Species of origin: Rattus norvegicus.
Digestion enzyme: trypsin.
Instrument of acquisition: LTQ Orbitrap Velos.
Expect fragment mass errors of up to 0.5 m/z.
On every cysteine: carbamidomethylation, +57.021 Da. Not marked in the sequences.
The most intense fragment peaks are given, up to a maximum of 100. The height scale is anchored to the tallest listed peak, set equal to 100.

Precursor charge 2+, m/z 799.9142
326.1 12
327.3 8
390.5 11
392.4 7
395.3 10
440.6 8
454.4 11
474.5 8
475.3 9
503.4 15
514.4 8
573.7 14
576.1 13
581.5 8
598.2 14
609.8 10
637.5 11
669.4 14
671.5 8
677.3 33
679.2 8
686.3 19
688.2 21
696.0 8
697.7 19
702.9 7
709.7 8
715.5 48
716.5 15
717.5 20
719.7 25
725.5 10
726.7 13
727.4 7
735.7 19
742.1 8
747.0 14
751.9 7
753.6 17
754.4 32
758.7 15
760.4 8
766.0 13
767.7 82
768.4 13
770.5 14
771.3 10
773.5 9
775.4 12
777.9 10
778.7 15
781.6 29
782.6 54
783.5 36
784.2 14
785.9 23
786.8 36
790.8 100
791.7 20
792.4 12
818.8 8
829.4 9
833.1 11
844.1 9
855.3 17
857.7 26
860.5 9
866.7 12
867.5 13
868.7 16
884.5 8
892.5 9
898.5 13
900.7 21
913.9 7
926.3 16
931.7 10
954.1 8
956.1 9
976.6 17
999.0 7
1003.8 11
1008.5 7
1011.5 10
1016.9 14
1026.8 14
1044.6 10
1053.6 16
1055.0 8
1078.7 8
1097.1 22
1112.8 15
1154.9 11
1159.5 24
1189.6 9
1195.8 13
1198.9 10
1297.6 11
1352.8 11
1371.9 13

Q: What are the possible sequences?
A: QVVIDNTNPDIQSR
Estimated confidence: confident

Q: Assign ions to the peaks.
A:
503.4  y4
669.4  b6
715.5  y6
716.5  y6 iso1
770.5  b7
790.8  parent-H2O 2+
829.4  y7
867.5  b8-NH3
884.5  b8
1044.6  y9
1159.5  y10

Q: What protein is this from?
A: Polynucleotide kinase 3'-phosphatase (Pnkp, A0A0G2JUH4), residues 420 to 433.

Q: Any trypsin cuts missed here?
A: Zero.

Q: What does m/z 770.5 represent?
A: m/z 770.5 corresponds to b7, i.e. the first 7 residues (QVVIDNT), charge 1+.